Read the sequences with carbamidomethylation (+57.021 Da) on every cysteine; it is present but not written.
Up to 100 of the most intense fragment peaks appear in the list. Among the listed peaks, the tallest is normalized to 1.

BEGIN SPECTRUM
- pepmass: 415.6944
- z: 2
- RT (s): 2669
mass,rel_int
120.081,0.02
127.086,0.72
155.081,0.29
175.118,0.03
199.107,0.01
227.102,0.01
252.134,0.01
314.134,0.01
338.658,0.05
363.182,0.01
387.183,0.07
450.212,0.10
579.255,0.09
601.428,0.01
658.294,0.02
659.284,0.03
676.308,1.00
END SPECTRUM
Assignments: 175.118 = y1, 363.182 = y3, 450.212 = y4, 579.255 = y5, 676.308 = y6, 338.658 = y6++, 387.183 = y7++, 155.081 = b2, 252.134 = b3, 658.294 = y6-H2O, 659.284 = y6-NH3, 127.086 = a2, 199.107 = internal-PE-CO, 227.102 = internal-PE, 314.134 = internal-PES
Interpretation: GPPESMGR
Probability: 0.99
Other contenders: -
Modifications: none
Intensity explained: 99%
Backbone bonds with an ion: 6 of 7
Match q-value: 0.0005
Precursor neutral mass: 829.374 Da

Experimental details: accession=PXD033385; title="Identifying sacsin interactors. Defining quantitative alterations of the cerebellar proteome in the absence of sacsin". The study covers Homo sapiens and Mus musculus. The protease used was trypsin. MS/MS fragmentation: HCD.